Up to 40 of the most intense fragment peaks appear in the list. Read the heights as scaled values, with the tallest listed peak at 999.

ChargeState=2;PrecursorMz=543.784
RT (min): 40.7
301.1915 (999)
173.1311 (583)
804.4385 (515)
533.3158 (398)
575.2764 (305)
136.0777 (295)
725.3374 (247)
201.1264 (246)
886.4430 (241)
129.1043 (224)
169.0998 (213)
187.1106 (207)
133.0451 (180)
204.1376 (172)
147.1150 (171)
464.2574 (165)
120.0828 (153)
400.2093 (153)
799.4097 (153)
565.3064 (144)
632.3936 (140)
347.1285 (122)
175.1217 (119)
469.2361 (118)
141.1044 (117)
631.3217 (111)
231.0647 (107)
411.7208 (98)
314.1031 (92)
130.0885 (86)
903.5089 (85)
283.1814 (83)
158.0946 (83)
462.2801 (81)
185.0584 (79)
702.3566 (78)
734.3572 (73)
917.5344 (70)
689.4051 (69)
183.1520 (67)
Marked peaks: y1 147.1150, y5 631.3217, y6 702.3566, y7 799.4097, y7++ 400.2093, y8 886.4430, b2 201.1264, y1-H2O 129.1043, y1-NH3 130.0885, a2 173.1311, imm(F) 120.0828, imm(Y) 136.0777
Candidate peptides:
* SISPAFSSYK | 90%
Chemical formula: C50H75N11O16
Calculated monoisotopic mass: 1085.5393 Da
Share of listed intensity explained: 33%
Observed mass: 1085.553 Da
Stretches of unproven order: S1-I2, F6-Y9
Apparently also in the isolation window: KGIYAVGDVC[Carbamidomethyl]TYPGK [z=3] - y2 204.1376, y3 301.1915, b4 462.2801, y4 464.2574, b5 533.3158, y5 565.3064, b7 689.4051, y6 725.3374, b8 804.4385, b9 903.5089

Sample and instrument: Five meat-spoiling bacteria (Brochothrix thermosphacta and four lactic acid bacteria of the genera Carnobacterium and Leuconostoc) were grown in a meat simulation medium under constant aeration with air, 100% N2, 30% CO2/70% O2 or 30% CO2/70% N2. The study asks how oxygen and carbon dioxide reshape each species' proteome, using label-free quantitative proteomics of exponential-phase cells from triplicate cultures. Sample conditions: material: bacterial cells; medium: meat simulation medium; time: exponential growth phase. Proteins were subjected to digestion with trypsin. Fragment spectra were generated by HCD and measured on Q Exactive HF-X.